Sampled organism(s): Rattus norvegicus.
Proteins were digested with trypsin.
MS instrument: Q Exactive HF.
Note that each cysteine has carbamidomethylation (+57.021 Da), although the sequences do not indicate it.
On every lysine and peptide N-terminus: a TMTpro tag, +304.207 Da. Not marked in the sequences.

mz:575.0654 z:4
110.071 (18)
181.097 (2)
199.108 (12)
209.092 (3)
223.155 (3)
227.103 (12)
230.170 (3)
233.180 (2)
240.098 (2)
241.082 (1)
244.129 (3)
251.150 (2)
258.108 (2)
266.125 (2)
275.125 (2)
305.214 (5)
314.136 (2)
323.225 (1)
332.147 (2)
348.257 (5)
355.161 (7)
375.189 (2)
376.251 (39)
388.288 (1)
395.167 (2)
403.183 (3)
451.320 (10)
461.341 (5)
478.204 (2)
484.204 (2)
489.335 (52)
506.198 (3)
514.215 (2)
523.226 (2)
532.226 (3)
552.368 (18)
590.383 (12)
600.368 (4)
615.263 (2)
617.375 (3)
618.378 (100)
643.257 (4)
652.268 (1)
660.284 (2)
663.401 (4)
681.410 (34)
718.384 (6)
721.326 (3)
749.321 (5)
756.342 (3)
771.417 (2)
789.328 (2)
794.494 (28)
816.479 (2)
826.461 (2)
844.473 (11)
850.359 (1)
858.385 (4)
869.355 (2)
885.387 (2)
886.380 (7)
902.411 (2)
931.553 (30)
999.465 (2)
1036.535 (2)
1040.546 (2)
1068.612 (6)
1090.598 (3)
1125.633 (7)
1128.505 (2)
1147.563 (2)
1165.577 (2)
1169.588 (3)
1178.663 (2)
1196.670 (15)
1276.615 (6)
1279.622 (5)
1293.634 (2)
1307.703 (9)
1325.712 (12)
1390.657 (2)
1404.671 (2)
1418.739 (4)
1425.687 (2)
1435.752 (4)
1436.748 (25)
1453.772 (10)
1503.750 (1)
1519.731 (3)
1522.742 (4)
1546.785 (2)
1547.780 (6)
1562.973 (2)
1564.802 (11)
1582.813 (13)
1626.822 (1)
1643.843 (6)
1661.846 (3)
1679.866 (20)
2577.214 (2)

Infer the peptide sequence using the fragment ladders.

Neutral precursor mass: 2296.232 Da, from m/z 575.0654 at charge 4+.

y series, read from the C-terminus, starting from water plus a proton (19.018):
y1 451.320: +432.302 = K(+304.21)
y2 552.368: +101.048 = T
y3 681.410: +129.042 = E
y4 794.494: +113.084 = L/I
y5 931.553: +137.059 = H
y6 1068.612: +137.059 = H
y7 1125.633: +57.021 = G
y8 1196.670: +71.037 = A
y9 1325.712: +129.042 = E
y10 1453.772: +128.060 = Q
y11 1582.813: +129.041 = E
y12 1679.866: +97.053 = P
From the final y ion to the whole peptide (MH+): 617.37 = a gap, left open

The b ions, taken from the N-terminus, build up from a proton (1.007):
b1 376.251: +375.244 = A with the terminal +304.21
b2 489.335: +113.084 = L/I
b3 618.378: +129.043 = E
b5 844.473: +226.095 = maybe E + P; order not shown
b(n) 1503.750: +659.277 = a gap, left open

The matching peptide is ALEPEQEAGHHIETK; 2296.231 Da is its calculated mass. The masses do not tell L from I, so that choice is not read from the ladders.

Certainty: almost certain
Explained peaks:
618.378 → b3
489.335 → b2
376.251 → b1
681.410 → y3
931.553 → y5
794.494 → y4
1436.748 → y10-NH3
1679.866 → y12
110.071 → immonium H
552.368 → y2
1196.670 → y8
1582.813 → y11
199.108 → internal-EP-CO
227.103 → internal-EP
590.383 → a3
1325.712 → y9
844.473 → b5
1564.802 → y11-H2O
451.320 → y1
1453.772 → y10
1307.703 → y9-H2O
355.161 → internal-PEQ
1125.633 → y7
1068.612 → y6
718.384 → y10-H2O++
461.341 → a2
305.214 → intact tag
348.257 → a1
663.401 → y3-H2O
1435.752 → y10-H2O
600.368 → b3-H2O
403.183 → internal-AGHH
1661.846 → y12-H2O
209.092 → internal-EP-H2O
223.155 → internal-HI-CO
251.150 → internal-HI
266.125 → internal-AGH
258.108 → internal-EQ
816.479 → a5
826.461 → b5-H2O
395.167 → internal-EAGH
240.098 → internal-EQ-H2O
484.204 → internal-EPEQ
275.125 → internal-HH
1178.663 → y8-H2O
332.147 → internal-GHH
1503.750 → b11